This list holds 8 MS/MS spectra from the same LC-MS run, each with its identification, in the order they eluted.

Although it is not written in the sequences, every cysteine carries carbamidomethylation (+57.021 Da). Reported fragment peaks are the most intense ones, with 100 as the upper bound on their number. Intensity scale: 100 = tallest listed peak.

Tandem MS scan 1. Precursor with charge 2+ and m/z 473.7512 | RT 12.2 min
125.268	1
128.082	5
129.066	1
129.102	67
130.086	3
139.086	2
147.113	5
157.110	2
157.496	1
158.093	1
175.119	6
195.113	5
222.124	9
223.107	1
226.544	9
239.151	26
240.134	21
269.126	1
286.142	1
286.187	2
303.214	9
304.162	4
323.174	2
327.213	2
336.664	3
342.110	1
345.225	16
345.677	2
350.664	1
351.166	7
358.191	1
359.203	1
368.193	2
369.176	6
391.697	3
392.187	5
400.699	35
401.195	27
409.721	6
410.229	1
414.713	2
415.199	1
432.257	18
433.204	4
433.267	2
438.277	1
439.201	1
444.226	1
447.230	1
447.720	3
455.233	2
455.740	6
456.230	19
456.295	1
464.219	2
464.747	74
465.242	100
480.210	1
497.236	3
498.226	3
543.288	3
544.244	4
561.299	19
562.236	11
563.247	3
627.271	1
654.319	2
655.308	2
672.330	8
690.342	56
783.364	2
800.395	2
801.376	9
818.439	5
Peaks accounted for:
147.11	y1 +K
303.21	y2 +R
432.26	y3 +E
561.30	y4 +E
690.34	y5 +E
345.68	y5++
818.44	y6 +K
409.72	y6++
800.40	b6
400.70	b6++
129.10	y1-H2O
130.09	y1-NH3
286.19	y2-NH3
543.29	y4-H2O
672.33	y5-H2O
239.15	b2-H2O
240.13	b2-NH3
368.19	b3-H2O
369.18	b3-NH3
497.24	b4-H2O
498.23	b4-NH3
783.36	b6-NH3
391.70	b6-H2O++
392.19	b6-NH3++
464.75	precursor-H2O++
465.24	precursor-NH3++
First choice: QKEEERK (0.99)
Mods: none | Explained intensity: 71% | Taxon: Fervidobacterium pennivorans

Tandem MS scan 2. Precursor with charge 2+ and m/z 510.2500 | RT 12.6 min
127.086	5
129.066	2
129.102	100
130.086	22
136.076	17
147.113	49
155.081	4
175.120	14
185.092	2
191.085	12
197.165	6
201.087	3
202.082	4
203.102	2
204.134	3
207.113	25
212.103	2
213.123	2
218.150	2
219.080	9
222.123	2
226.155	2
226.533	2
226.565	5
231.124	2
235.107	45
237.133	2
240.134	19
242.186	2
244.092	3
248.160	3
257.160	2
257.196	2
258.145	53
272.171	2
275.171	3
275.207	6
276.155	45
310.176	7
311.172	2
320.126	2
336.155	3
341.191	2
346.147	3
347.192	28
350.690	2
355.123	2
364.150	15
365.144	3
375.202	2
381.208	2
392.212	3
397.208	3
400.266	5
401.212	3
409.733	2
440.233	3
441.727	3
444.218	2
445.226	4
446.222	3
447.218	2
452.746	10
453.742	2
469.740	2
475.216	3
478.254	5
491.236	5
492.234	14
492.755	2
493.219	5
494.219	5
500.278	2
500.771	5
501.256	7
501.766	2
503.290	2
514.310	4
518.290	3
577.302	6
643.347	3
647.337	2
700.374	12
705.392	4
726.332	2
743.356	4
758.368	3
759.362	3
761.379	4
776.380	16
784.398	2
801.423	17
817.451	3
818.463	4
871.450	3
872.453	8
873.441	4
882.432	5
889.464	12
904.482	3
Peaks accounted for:
175.12	y1 +R
400.27	y3 +PK
514.31	y4 +N
643.35	y5 +E
700.37	y6 +G
350.69	y6++
801.42	y7 +T
401.21	y7++
872.45	y8 +A
219.08	b2 +M[Oxidation]A
320.13	b3 +T
784.40	y7-NH3
392.21	y7-H2O++
155.08	b2-CH4SO
191.09	a2
478.25	precursor-CH4SO++
First choice: M[Oxidation]ATGENPKR (0.90)
Mods: oxidation on M1 | Explained intensity: 13% | Taxon: Fervidobacterium pennivorans

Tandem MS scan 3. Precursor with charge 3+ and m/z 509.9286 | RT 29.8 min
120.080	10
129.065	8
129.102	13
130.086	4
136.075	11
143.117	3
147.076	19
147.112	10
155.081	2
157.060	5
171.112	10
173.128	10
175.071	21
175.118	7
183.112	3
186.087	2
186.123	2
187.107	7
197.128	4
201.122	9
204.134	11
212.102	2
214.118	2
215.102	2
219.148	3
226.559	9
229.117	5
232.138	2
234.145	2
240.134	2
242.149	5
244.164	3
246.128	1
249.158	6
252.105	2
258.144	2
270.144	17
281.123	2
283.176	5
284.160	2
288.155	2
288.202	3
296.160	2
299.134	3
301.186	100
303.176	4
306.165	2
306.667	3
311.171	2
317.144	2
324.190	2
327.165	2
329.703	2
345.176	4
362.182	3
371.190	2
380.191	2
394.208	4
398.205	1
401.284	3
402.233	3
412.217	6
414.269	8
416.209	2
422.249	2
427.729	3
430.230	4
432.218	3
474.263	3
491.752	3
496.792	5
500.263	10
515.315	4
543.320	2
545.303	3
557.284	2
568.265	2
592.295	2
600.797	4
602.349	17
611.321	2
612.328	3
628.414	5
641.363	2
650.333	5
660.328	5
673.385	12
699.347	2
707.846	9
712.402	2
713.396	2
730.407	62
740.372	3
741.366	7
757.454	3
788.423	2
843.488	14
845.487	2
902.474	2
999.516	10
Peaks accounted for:
175.12	y1 +R
303.18	y2 +Q
432.22	y3 +E
545.30	y4 +I
660.33	y5 +D
788.42	y6 +K
902.47	y7 +N
999.52	y8 +P
500.26	y8++
557.28	y9++ +N
600.80	y10++ +S
650.33	y11++ +V
707.85	y12++ +D
229.12	b2 +ID
491.75	y8-NH3++
201.12	a2
First choice: IDVSNPNKDIEQR (0.90)
Mods: none | Explained intensity: 13% | Taxon: Fervidobacterium pennivorans
Apparently also in the isolation window: SSLGASTLPGK, 2+, precursor 509.28. Ions: y1 147.11, b2 175.07, y2 204.13, b3 288.16, y3 301.19, b4 345.18, y4 414.27, b5 416.21, y5 515.32, y6 602.35, y7 673.39, y8 730.41, y9 843.49

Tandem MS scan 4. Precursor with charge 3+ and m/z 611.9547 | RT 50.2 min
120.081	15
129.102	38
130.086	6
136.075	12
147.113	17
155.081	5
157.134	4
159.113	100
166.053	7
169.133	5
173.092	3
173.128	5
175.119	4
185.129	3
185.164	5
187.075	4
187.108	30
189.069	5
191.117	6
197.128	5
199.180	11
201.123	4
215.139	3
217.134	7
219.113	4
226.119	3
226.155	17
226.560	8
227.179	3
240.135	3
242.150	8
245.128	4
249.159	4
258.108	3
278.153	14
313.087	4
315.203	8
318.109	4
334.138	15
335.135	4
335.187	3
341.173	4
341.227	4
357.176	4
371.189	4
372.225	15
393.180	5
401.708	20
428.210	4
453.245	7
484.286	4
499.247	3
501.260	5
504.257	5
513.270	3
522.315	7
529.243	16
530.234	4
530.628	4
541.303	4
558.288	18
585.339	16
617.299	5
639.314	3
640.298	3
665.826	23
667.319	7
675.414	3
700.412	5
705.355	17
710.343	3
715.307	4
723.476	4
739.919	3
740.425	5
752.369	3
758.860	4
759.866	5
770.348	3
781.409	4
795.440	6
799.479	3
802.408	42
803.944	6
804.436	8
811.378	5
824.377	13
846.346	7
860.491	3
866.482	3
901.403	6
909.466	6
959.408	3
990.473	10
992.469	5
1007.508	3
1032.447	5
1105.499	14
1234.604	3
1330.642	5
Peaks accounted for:
147.11	y1 +K
315.20	y3 +PA
372.23	y4 +G
558.29	y6 +GE
705.36	y7 +F
802.41	y8 +P
401.71	y8++
990.47	y10 +GM
1105.50	y11 +D
617.30	y12++ +K
1330.64	y13 +P
665.83	y13++
758.86	y15++ +GE
824.38	y16++ +M
187.11	b2 +SV
901.40	b9
1032.45	b10 +M
129.10	y1-H2O
130.09	y1-NH3
201.12	y2-NH3
159.11	a2
155.08	internal-GP
189.07	internal-MG
217.13	internal-PF-CO
226.12	internal-GPA
226.16	internal-PK
245.13	internal-PF
318.11	internal-MGE
334.14	internal-FGE
529.24	internal-PKDGM
120.08	immonium F
First choice: SVMGEPKDGMPFGEGPAK (0.99)
Mods: none | Explained intensity: 59% | Taxon: Fervidobacterium pennivorans

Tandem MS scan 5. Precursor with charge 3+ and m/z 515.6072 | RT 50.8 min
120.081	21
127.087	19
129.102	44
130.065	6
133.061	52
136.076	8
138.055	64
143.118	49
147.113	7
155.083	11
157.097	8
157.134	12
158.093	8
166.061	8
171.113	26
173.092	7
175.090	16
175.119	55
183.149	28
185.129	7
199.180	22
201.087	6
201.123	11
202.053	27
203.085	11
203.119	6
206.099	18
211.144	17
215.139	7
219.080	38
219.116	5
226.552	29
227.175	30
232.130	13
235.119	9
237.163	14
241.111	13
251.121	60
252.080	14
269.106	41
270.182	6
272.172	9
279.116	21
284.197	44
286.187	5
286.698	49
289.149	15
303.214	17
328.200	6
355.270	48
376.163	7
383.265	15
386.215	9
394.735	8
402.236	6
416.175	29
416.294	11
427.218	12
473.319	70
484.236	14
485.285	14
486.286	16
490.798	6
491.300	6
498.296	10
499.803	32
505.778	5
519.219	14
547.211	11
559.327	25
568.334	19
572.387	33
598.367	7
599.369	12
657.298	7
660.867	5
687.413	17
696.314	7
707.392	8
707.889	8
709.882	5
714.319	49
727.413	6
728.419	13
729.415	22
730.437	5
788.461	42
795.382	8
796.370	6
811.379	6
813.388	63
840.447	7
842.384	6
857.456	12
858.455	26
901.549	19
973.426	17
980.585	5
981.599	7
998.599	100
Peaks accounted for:
175.12	y1 +R
303.21	y2 +K
416.29	y3 +I
473.32	y4 +G
237.16	y4++
572.39	y5 +V
286.70	y5++
687.41	y6 +D
788.46	y7 +T
394.74	y7++
901.55	y8 +L
998.60	y9 +P
499.80	y9++
568.33	y10++ +H
707.39	y12++ +FM
279.12	b2 +MF
547.21	b4 +MH
973.43	b8
158.09	y1-NH3
286.19	y2-NH3
980.59	y9-H2O
490.80	y9-H2O++
559.33	y10-H2O++
251.12	a2
519.22	a4
270.18	internal-VGI
416.18	internal-FMH
427.22	internal-PLTD
120.08	immonium F
491.30	y9-H2O++ M+1
707.89	y12++ M+1
First choice: MFMHPLTDVGIKR (0.99)
Mods: none | Explained intensity: 39% | Taxon: Fervidobacterium pennivorans

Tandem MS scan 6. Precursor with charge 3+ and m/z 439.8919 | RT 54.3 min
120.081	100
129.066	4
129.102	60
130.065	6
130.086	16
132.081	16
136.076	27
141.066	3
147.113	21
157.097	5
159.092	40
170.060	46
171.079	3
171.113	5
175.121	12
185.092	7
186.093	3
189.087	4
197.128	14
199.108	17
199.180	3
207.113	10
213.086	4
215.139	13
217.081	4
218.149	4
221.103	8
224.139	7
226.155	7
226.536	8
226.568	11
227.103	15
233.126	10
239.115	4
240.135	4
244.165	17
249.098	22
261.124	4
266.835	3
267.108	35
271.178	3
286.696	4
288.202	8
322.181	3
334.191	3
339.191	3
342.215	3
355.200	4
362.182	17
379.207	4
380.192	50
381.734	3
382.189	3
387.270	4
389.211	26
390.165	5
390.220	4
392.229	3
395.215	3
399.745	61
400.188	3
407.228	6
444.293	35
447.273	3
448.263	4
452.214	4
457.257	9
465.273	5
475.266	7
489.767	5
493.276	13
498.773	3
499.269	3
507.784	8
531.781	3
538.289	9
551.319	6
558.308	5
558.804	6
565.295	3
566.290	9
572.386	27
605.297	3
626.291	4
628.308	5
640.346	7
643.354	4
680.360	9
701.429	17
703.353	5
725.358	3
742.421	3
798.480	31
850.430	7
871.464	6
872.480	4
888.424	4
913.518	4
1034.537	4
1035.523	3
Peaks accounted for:
147.11	y1 +K
244.17	y2 +P
407.23	y3 +Y
643.35	y5 +HV
322.18	y5++
742.42	y6 +V
871.46	y7 +E
1034.54	y8 +Y
566.29	y9++ +P
129.10	y1-H2O
130.09	y1-NH3
226.16	y2-H2O
136.08	immonium Y
159.09	immonium W
First choice: WPYEVHVYPK (0.90)
Mods: none | Explained intensity: 20% | Taxon: Fervidobacterium pennivorans

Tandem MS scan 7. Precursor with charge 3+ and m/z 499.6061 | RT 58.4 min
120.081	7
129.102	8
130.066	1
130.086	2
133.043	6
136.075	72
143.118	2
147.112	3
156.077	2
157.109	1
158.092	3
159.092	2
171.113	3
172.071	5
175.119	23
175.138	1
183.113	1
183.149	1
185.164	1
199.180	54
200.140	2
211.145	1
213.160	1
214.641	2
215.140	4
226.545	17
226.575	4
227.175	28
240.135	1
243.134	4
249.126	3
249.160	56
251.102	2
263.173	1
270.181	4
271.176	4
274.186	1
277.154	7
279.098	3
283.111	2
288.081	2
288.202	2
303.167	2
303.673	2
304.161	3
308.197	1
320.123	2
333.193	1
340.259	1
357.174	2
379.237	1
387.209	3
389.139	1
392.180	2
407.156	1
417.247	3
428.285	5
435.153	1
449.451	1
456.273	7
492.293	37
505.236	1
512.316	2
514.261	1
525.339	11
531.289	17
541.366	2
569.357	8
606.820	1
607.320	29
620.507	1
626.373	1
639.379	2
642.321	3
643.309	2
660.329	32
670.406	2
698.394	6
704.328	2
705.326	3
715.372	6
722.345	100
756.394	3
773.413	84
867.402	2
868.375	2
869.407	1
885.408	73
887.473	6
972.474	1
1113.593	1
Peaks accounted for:
147.11	y1 +K
428.29	y4 +PLA
525.34	y5 +P
263.17	y5++
639.38	y6 +N
456.27	b3 +RWL
569.36	b4 +L
698.39	b5 +E
972.47	b7 +CN
129.10	y1-H2O
130.09	y1-NH3
200.14	y2-H2O
670.41	a5
133.04	immonium C(cam)
159.09	immonium W
First choice: RWLLECNPPLAK (0.90)
Mods: only the fixed ones | Explained intensity: 8% | Taxon: Fervidobacterium pennivorans
Apparently also in the isolation window: IYDDGFLR, 2+, precursor 499.75. Ions: y1 175.12, b2 277.15, y2 288.20, b3 392.18, y4 492.29, y5 607.32, y6 722.35, y7 885.41

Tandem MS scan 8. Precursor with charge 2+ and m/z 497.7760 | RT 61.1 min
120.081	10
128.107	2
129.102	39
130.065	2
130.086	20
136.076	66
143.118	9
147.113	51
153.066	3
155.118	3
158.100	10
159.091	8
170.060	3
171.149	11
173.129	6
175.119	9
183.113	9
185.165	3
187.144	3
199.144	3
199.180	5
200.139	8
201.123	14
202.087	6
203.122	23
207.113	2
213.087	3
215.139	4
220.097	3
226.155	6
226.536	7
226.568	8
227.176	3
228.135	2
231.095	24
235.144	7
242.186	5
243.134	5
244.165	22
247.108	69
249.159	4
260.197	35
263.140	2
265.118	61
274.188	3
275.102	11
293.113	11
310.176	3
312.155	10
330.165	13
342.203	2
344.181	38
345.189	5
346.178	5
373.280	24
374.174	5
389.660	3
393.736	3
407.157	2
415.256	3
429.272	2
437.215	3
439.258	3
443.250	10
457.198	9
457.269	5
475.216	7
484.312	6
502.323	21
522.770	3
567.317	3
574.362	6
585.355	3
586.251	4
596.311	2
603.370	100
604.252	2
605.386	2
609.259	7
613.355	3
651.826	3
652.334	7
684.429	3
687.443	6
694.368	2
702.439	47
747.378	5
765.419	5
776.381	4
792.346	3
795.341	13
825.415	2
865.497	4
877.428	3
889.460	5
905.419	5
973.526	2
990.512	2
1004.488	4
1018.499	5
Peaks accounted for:
147.11	y1 +K
260.20	y2 +L
373.28	y3 +L
502.32	y4 +E
603.37	y5 +T
702.44	y6 +V
865.50	y7 +Y
293.11	b2 +EY
129.10	y1-H2O
130.09	y1-NH3
242.19	y2-H2O
484.31	y4-H2O
585.36	y5-H2O
684.43	y6-H2O
275.10	b2-H2O
374.17	b3-H2O
475.22	b4-H2O
265.12	a2
173.13	internal-VT-CO
183.11	internal-VT-H2O
199.18	internal-LL-CO
201.12	internal-VT
213.09	internal-TE-H2O
215.14	internal-EL-CO
227.18	internal-LL
231.10	internal-TE
235.14	internal-YV-CO
243.13	internal-EL
263.14	internal-YV
312.16	internal-VTE-H2O
330.17	internal-VTE
344.18	internal-TEL
443.25	internal-VTEL
457.27	internal-TELL
136.08	immonium Y
First choice: EYVTELLK (0.99)
Mods: none | Explained intensity: 63% | Taxon: Fervidobacterium pennivorans

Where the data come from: Sample origin: Fervidobacterium pennivorans DSM 9078. Sample conditions: strain: DSM 9078; genome: CP003260. Protein cleavage by trypsin. For these measurements the instrument was Orbitrap Exploris 480.